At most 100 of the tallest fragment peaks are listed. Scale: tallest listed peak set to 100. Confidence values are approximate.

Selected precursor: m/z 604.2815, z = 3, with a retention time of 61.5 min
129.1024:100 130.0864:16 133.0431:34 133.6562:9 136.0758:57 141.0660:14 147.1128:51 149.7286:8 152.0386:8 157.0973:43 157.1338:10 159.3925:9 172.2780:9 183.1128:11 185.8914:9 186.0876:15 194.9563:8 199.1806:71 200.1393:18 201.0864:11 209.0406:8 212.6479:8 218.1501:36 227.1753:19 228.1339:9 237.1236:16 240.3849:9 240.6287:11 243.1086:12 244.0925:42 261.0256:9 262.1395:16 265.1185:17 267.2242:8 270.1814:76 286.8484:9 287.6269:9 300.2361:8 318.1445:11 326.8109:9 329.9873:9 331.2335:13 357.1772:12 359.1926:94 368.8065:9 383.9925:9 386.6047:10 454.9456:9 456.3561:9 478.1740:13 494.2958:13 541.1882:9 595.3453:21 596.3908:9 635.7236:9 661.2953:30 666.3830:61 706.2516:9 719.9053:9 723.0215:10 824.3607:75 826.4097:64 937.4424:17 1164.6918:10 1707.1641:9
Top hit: ANQDEAENLC[+57.0215]ATYLAK
Conf.: very high
Close rivals: nothing close
Modifications: carbamidomethylation on C10
Observed mass: 1809.823 Da
Peak identities: y1-H2O (129.1024) | y1-NH3 (130.0864) | imm(C(cam)) (133.0431) | imm(Y) (136.0758) | y1 (147.1128) | b2 (186.0876) | y2-H2O (200.1393) | y2 (218.1501) | y3 (331.2335) | ENL internal (357.1772) | y4 (494.2958) | b5-NH3 (541.1882) | y5 (595.3453) | y6 (666.3830) | y7 (826.4097)

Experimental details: Proteins were proteolysed with trypsin. Data were collected on Q Exactive.